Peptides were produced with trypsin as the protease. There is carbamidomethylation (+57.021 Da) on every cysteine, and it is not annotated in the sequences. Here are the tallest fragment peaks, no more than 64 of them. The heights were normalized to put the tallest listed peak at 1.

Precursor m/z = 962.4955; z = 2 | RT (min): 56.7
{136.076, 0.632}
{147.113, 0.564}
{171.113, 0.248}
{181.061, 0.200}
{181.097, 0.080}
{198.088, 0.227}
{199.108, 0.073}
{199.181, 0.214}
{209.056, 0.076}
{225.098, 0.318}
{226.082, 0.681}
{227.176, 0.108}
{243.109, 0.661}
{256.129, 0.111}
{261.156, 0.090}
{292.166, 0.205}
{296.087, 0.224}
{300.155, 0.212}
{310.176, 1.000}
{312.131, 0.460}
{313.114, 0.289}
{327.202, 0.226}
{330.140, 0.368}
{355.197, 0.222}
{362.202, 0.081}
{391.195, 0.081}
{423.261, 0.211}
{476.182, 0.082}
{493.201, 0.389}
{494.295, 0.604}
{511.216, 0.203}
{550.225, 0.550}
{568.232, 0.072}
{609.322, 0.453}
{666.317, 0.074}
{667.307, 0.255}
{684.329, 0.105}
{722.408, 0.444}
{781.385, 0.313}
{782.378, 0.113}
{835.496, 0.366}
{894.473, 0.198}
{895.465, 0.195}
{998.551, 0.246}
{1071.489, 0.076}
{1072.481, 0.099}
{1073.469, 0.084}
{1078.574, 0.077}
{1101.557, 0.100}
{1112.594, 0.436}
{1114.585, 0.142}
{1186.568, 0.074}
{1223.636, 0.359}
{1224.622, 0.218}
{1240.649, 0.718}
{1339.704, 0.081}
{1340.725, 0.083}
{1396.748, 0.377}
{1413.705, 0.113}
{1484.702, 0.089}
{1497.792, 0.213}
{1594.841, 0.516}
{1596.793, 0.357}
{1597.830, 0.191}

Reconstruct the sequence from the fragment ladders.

With a charge of 2+, the precursor at m/z 962.4955 amounts to 1922.976 Da as a neutral molecule.

Reading the y ions from the C-terminus, with water plus a proton (19.018) as the start:
y1 147.113: +128.095 = K
y2 310.176: +163.063 = Y
y3 423.261: +113.085 = L/I
y4 494.295: +71.034 = A
y5 609.322: +115.027 = D
y6 722.408: +113.086 = L/I
y7 835.496: +113.088 = L/I
y8 998.551: +163.055 = Y
y9 1112.594: +114.043 = N
y10 1240.649: +128.055 = Q
y11 1339.704: +99.055 = V
y13 1497.792: +158.088 = a gap, perhaps A + S, or G + T
y14 1594.841: +97.049 = P
Remaining mass between the last y ion and MH+: 329.14 = a gap, left open

b series, reading in from the N-terminus, initial value a proton (1.007):
b2 243.109: +242.102 = a gap, perhaps N + Q
b3 330.140: +87.031 = S
b? 684.329: +354.189 = a gap, left open

Together the steps give [242.102 Da]SP[158.088 Da]VQNYLLDALYK, with each open stretch written as its mass. Mass does not tell L from I, so L stands for either.

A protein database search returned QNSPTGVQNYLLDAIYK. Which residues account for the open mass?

QN weighs 242.102, for the gap of 242.102.
TG weighs 158.069, for the gap of 158.088.
Calculated mass 1922.974 Da; observed 1922.976 Da.

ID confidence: 99%
Matched peaks: 136.076 = immonium Y; 147.113 = y1; 171.113 = internal PT-CO; 181.097 = internal PT-H2O; 199.108 = internal PT; 199.181 = internal LL-CO; 225.098 = b2-H2O; 226.082 = b2-NH3; 227.176 = internal LL; 243.109 = b2; 256.129 = internal PTG; 292.166 = y2-H2O; 300.155 = internal LDA; 310.176 = y2; 312.131 = b3-H2O; 313.114 = b3-NH3; 330.140 = b3; 355.197 = internal PTGV; 391.195 = internal NYL; 423.261 = y3; 494.295 = y4; 511.216 = b5-NH3; 568.232 = b6-NH3; 609.322 = y5; 666.317 = b7-H2O; 667.307 = b7-NH3; 684.329 = b7; 722.408 = y6; 835.496 = y7; 998.551 = y8; 1071.489 = b10-H2O; 1072.481 = b10-NH3; 1112.594 = y9; 1223.636 = y10-NH3; 1240.649 = y10; 1339.704 = y11; 1396.748 = y12; 1484.702 = b14-NH3; 1497.792 = y13; 1594.841 = y14; 1596.793 = b15-H2O